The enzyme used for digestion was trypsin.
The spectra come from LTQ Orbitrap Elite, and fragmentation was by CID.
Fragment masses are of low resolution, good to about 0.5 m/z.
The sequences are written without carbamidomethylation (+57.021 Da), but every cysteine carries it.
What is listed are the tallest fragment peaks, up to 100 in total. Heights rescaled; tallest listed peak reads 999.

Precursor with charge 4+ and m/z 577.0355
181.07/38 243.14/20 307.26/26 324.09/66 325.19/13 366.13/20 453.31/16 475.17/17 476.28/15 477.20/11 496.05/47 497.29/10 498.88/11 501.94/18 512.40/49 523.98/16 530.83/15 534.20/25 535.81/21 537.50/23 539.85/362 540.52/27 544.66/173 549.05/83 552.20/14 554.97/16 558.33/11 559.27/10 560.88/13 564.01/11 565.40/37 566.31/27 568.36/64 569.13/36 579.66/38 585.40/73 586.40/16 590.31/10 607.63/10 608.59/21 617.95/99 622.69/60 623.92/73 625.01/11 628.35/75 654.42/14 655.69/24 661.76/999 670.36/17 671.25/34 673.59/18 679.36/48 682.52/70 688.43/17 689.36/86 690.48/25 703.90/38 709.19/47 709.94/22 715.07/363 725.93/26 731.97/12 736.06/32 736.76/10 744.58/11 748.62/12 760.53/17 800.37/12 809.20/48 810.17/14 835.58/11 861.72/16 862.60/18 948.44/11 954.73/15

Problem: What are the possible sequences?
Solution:
  YCVEHPNCPAELVKPIHEL 0.99

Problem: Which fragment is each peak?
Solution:
y14²⁺	809.20
y17³⁺	661.76
y18³⁺	715.07
b2	324.09
b5	689.36
b11²⁺	679.36
b12²⁺	736.06
y2-H2O	243.14
b5-H2O	671.25
b5 isotope	690.48

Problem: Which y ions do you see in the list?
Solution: y14, y17 and y18.

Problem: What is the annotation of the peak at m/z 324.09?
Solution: At m/z 324.09: b2, corresponding to the first 2 residues (YC), charge 1+.

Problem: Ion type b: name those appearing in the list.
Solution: b2, b5, b11 and b12.

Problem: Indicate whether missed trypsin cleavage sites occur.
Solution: No site was missed.